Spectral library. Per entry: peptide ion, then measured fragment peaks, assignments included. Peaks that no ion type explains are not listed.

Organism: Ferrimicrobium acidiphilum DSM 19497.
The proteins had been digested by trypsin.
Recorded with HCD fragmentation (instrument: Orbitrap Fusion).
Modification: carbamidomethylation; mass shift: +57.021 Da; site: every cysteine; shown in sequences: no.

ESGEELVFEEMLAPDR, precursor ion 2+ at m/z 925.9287
1107.515=1.000 (y9)
1206.579=0.426 (y10)
387.199=0.369 (y3)
458.237=0.367 (y4)
960.448=0.257 (y8)
831.407=0.183 (y7)
1319.667=0.162 (y11)
645.275=0.156 (b6)
1448.710=0.135 (y12)
514.178=0.120 (b5-H2O)
627.266=0.117 (b6-H2O)
744.343=0.109 (b7)
726.331=0.107 (b7-H2O)
571.317=0.106 (y5)
702.365=0.091 (y6)
403.146=0.079 (b4)
175.119=0.062 (y1)
385.135=0.050 (b4-H2O)
716.345=0.049 (y12-NH3++)
532.190=0.049 (b5)
187.071=0.048 (int. GE)
891.407=0.047 (b8)
316.114=0.037 (int. GEE)
298.104=0.034 (int. GEE-H2O)
1280.548=0.032 (b11)
Conf.: confident

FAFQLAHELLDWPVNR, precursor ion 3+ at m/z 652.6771
485.284=1.000 (y4)
869.963=0.585 (y14++ isotope)
671.365=0.509 (y5)
1285.654=0.427 (b11)
869.461=0.365 (y14++)
786.392=0.316 (y6)
787.406=0.277 (y13-NH3++)
191.118=0.256 (a2)
159.092=0.246 (immonium W)
1057.544=0.216 (b9)
899.480=0.202 (y7)
904.983=0.195 (y15++)
219.114=0.194 (b2)
944.466=0.186 (b8)
243.146=0.126 (y4++)
1141.619=0.116 (y9)
1012.552=0.106 (y8)
731.894=0.098 (y12++)
860.956=0.098 (y14-NH3++)
1279.671=0.092 (y10 isotope)
472.733=0.084 (b8++)
1170.629=0.084 (b10)
1278.666=0.080 (y10)
639.838=0.061 (y10++)
978.511=0.056 (precursor++)
Conf.: confident

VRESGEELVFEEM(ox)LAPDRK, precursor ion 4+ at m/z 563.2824
787.359=1.000 (b7)
626.307=0.988 (y10++)
900.443=0.617 (b8)
675.841=0.562 (y11++)
515.294=0.375 (y4)
658.317=0.285 (b6)
552.772=0.187 (y9++)
732.384=0.180 (y12++)
586.332=0.170 (y5)
594.308=0.161 (y10-CH4SO++)
699.416=0.107 (y6)
999.515=0.099 (b9)
529.273=0.094 (b5)
643.842=0.086 (y11-CH4SO++)
759.362=0.085 (a7)
846.450=0.082 (y7)
303.214=0.081 (y2)
975.493=0.077 (y8)
394.182=0.075 (b7++)
796.906=0.066 (y13++)
488.249=0.066 (y8++)
872.447=0.064 (a8)
1104.534=0.060 (y9)
543.767=0.054 (y9-H2O++)
450.726=0.053 (b8++)
277.119=0.051 (int. FE)
882.431=0.043 (b8-H2O)
Conf.: confident

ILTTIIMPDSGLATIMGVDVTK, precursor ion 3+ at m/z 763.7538
749.389=1.000 (y7)
618.348=0.732 (y6)
963.517=0.422 (y9)
1034.556=0.303 (y10)
862.477=0.247 (y8)
752.394=0.237 (y15++)
786.483=0.230 (b7)
743.389=0.214 (y15-H2O++)
524.344=0.206 (b5-H2O)
542.357=0.179 (b5)
655.440=0.163 (b6)
429.272=0.144 (b4)
768.469=0.144 (b7-H2O)
411.260=0.142 (b4-H2O)
1504.789=0.128 (y15 isotope)
227.176=0.126 (b2)
248.161=0.125 (y2)
199.180=0.123 (a2)
1485.779=0.118 (y15-H2O)
1016.542=0.117 (y10-H2O)
1142.621=0.116 (b11)
462.255=0.114 (y4)
1503.781=0.087 (y15)
1124.600=0.082 (b11-H2O)
561.324=0.080 (y5)
514.359=0.077 (a5)
328.224=0.073 (b3)
Conf.: confident